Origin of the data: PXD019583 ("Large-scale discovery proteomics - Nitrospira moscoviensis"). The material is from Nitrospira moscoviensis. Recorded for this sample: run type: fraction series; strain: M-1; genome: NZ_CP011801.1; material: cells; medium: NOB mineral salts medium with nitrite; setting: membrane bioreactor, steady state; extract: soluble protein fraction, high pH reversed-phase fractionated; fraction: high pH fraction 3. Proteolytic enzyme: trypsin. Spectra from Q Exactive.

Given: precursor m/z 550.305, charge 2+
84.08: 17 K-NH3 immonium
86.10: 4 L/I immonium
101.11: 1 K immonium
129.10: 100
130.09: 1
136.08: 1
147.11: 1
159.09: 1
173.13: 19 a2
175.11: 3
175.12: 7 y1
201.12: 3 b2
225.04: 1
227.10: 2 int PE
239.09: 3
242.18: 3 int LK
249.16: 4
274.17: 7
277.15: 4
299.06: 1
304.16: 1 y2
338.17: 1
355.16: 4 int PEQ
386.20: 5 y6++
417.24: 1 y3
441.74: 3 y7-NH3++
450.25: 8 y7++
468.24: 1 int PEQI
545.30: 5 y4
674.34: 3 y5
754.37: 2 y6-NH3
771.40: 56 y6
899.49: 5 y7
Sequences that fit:
- SLKPEQIER | secure, 99%
Modifications: none; Theoretical neutral mass: 1098.6033 Da; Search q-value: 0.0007